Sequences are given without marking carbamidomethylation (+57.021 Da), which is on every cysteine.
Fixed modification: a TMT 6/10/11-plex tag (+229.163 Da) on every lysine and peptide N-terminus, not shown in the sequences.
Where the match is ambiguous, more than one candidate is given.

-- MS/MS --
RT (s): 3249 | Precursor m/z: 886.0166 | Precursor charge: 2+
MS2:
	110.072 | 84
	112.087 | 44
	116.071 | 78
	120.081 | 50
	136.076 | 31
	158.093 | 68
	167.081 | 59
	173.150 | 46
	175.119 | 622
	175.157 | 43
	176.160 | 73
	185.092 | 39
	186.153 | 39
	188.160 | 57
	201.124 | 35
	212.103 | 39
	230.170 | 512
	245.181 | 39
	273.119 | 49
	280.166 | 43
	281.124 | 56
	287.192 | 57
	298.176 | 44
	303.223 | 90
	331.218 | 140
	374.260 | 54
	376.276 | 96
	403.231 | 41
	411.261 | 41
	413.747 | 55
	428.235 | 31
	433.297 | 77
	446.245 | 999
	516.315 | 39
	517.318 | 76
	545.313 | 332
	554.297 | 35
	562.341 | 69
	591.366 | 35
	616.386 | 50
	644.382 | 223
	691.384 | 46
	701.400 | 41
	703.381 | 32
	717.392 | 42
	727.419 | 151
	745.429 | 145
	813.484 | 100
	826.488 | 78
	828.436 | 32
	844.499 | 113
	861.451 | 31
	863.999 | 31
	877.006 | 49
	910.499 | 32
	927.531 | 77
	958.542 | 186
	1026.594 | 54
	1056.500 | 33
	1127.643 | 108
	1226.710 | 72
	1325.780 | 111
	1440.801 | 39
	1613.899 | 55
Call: TDVVTVNPSIIIDR (confident, 99%)
PTMs: only the fixed ones; Explained intensity: 78%; Cleavages seen: 10 of 13; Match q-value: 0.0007; Residues the ladder does not order: P8-I10, I12-D13
Peaks accounted for: immonium R-NH3 (112.087), y1-NH3 (158.093), internal-PS-H2O (167.081), y1 (175.119), internal-PS (185.092), internal-VT (201.124), internal-NP (212.103), cleaved tag (230.170), y2-NH3 (273.119), internal-PSI-H2O (280.166), internal-PSI (298.176), a1 (303.223), b1 (331.218), y3 (403.231), internal-PSII (411.261), b2-H2O (428.235), b2 (446.245), y4 (516.315), a3 (517.318), b3 (545.313), a4 (616.386), b4 (644.382), b5-H2O (727.419), b5 (745.429), y7 (813.484), b6-H2O (826.488), b6 (844.499), prec-H2O²⁺ (877.006), y8-NH3 (910.499), y8 (927.531), b7 (958.542), y9 (1026.594), y10 (1127.643), y11 (1226.710), y12 (1325.780), y13 (1440.801)

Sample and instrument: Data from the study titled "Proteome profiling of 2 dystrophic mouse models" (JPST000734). Biological source: Mus musculus. Conditions of this sample: strain: C57BL/6 background; material: tibialis anterior muscle; health: mixed: healthy and Duchenne muscular dystrophy models; time: 16 weeks of age; multiplexed genotypes: wild type, mdx, mdx52 (3 mice each); fraction: IEF fraction 25. Enzymatic digestion was performed using trypsin. Which instrument and fragmentation? Q Exactive and HCD.